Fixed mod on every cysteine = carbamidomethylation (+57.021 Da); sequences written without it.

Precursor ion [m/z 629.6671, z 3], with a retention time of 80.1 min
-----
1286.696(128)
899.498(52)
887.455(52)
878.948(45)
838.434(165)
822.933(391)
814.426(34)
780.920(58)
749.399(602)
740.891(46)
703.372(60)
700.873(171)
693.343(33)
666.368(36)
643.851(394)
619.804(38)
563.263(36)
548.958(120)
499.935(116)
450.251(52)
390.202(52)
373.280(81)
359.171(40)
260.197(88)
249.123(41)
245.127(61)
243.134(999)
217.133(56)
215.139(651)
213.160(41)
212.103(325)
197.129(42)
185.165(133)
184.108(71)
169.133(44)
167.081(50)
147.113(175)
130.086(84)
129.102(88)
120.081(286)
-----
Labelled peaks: immonium F = 120.081, y1-H2O = 129.102, y1-NH3 = 130.086, y1 = 147.113, int. PN-CO = 184.108, int. PN = 212.103, a2 = 215.139, int. FP-CO = 217.133, b2 = 243.134, int. FP = 245.127, y2 = 260.197, int. FPN = 359.171, y3 = 373.280, b3 = 390.202, y13+++ = 499.935, y14+++ = 548.958, y11++ = 643.851, y12++ = 700.873, y13-NH3++ = 740.891, y13++ = 749.399, y14-NH3++ = 814.426, y14++ = 822.933, y15-NH3++ = 878.948, y15++ = 887.455, y11 = 1286.696
Sequence: IEFPNPSEESRLDILK
Chance of being right: 99%
Other possibilities: nothing close
Calculated monoisotopic mass: 1885.9785 Da | Bond coverage: 8 of 15 | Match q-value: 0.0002 | Neutral mass: 1885.979 Da | Order not fixed by the main ion series: P6-D13

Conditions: Origin (species): Marchantia polymorpha. Proteolytic enzyme: trypsin. The fragmentation method was HCD, and the measurements were made on Q Exactive.